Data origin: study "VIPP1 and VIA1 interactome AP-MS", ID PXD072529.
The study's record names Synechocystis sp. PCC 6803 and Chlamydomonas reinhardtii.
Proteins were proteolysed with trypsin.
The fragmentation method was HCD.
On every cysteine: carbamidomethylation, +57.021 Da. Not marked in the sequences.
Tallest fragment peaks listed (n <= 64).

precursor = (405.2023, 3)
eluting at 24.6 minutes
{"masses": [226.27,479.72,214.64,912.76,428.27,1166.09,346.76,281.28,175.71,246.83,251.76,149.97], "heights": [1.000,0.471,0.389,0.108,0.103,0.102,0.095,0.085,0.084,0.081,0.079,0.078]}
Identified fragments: {"y3 2+": 214.64, "y3": 428.27, "y9 2+": 479.72}
Likeliest peptide: AAIGGGEDDPRR (prob. 0.60)
Neutral mass: 1212.585 Da